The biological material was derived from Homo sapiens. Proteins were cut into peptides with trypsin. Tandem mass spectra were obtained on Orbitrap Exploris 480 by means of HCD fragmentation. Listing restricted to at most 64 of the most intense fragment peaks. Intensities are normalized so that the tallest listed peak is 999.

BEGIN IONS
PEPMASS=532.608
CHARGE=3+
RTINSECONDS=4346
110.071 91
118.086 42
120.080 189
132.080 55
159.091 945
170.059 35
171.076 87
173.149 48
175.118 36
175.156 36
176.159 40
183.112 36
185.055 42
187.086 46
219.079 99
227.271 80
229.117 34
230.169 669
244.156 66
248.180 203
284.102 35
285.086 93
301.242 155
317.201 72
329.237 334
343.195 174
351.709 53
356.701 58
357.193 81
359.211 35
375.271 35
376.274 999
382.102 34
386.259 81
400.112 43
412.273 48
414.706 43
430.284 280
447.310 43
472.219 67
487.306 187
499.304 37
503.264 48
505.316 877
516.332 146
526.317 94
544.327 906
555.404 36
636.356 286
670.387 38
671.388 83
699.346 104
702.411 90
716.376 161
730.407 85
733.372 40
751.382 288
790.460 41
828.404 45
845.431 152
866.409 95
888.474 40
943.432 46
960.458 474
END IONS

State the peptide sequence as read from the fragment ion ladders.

The precursor sits at m/z 532.608 with charge 3+, so the neutral mass is 1594.802 Da.

y series | from C-terminus | start H2O + H+ (19.018):
y1 376.274: +357.256 = K(+229.16)
y2 505.316: +129.042 = E
y3 636.356: +131.040 = M
y4 751.382: +115.026 = D
y5 866.409: +115.027 = D
Delta (MH+ - last y): 729.40 = an open gap

b series, N-terminal residue first, counted from a proton (1.007):
b1 329.237: +328.230 = V with the terminal +229.16
b2 430.284: +101.047 = T
b3 544.327: +114.043 = N
b4 730.407: +186.080 = W
b5 845.431: +115.024 = D
b6 960.458: +115.027 = D
Gap between the last b ion and the whole peptide (MH+, less water): 617.34 = an open gap

The match is the peptide [+229.1629]-VTNWDDMEK[+229.1629]. Its calculated mass is 1594.807 Da.

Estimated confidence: secure, 99%
Labelled peaks: 159.091 imm W, 230.169 whole tag, 244.156 y2-H2O(2+), 301.242 a1, 329.237 b1, 376.274 y1, 412.273 b2-H2O, 430.284 b2, 487.306 y2-H2O, 505.316 y2, 516.332 a3, 526.317 b3-H2O, 544.327 b3, 636.356 y3, 702.411 a4, 730.407 b4, 733.372 y4-H2O, 751.382 y4, 828.404 b5-NH3, 845.431 b5, 866.409 y5, 943.432 b6-NH3, 960.458 b6